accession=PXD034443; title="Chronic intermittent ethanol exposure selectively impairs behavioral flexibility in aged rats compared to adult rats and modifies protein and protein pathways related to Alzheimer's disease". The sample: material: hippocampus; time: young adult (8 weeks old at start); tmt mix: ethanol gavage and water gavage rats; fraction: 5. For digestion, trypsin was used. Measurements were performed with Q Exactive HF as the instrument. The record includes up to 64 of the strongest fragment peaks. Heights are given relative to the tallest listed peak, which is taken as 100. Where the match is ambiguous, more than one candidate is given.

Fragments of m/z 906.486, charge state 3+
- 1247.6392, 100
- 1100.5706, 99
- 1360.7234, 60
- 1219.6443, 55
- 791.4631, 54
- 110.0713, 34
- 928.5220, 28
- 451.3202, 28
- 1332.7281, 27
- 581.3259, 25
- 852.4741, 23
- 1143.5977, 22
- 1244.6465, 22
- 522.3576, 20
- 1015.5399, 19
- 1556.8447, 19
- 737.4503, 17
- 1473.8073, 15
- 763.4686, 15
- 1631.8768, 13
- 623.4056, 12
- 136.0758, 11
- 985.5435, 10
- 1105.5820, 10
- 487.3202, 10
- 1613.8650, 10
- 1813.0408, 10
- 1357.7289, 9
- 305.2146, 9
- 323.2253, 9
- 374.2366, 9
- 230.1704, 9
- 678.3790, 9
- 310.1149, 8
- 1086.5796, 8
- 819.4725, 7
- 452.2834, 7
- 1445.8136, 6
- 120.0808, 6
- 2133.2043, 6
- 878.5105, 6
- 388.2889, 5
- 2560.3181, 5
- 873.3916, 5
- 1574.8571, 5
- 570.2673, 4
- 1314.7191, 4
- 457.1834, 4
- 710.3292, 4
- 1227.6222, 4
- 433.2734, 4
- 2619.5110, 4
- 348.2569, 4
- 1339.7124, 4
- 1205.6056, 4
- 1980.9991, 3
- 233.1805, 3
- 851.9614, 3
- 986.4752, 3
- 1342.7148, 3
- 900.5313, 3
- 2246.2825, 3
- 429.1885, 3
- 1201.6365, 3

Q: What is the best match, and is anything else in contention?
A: (tmtpro)-FEPIHGDFLLTGAYDNTAK(tmtpro)
Reliability: high, 99%

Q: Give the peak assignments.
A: immonium H = 110.0713, immonium F = 120.0808, immonium Y = 136.0758, intact tag = 305.2146, int(HGD) = 310.1149, y1 = 451.3202, b1 = 452.2834, int(HGDF) = 457.1834, y2 = 522.3576, b2 = 581.3259, y3 = 623.4056, b3 = 678.3790, y4 = 737.4503, a4 = 763.4686, b4 = 791.4631, b13^2 = 851.9614, y5 = 852.4741, a5 = 900.5313, b5 = 928.5220, b6 = 985.5435, y6 = 1015.5399, y7 = 1086.5796, b7 = 1100.5706, y8 = 1143.5977, a8 = 1219.6443, y9-17 = 1227.6222, y9 = 1244.6465, b8 = 1247.6392, a9 = 1332.7281, y10-18 = 1339.7124, b9-18 = 1342.7148, y10 = 1357.7289, b9 = 1360.7234, a10 = 1445.8136, b10 = 1473.8073, b11-18 = 1556.8447, b11 = 1574.8571, b12-18 = 1613.8650, b12 = 1631.8768, b15 = 1980.9991